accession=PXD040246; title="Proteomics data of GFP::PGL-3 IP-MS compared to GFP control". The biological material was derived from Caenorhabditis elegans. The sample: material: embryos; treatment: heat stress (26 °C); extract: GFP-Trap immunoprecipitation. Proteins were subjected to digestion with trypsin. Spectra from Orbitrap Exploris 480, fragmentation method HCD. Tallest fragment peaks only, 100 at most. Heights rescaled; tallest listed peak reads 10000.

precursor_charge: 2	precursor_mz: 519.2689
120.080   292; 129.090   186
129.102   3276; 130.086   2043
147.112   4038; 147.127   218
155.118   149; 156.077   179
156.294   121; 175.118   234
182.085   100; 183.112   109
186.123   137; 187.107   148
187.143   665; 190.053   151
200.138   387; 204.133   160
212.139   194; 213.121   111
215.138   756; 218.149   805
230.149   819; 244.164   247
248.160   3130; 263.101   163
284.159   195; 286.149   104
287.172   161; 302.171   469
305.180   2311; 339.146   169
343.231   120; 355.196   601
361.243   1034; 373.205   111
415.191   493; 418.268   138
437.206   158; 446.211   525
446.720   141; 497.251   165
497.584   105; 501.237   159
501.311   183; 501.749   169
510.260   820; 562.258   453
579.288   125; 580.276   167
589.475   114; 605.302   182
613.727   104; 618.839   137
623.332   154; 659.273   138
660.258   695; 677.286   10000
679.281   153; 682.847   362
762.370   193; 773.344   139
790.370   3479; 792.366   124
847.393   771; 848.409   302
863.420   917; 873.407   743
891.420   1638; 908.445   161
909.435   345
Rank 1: REEFDITK
Match confidence: 99%
Mods: none | Elemental formula: C45H72N12O16 | Calculated mass: 1036.5189 Da | Mass error: +4.2 ppm | Matched intensity: 76% | Cleavages seen: 6 of 7 | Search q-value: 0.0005 | Neutral mass: 1036.523 Da | Order taken from the database: R1-E2
Peak annotations: b5 677.286; y1 147.112; b6 790.370; y1-H2O 129.102; y2 248.160; y1-NH3 130.086; b7 891.420; y3 361.243; a7 863.420; p-H2O²⁺ 510.260; y2-H2O 230.149; internal IT 215.138; b7-H2O 873.407; b5-NH3 660.258; internal IT-CO 187.143; b7²⁺ 446.211; b3 415.191; b4 562.258; imm F 120.080; a6 762.370; b5²⁺ 339.146; internal FD 263.101; b7-H2O²⁺ 437.206; y5 623.332; b6-NH3 773.344; b5-H2O 659.273; y3-H2O 343.231; b2 286.149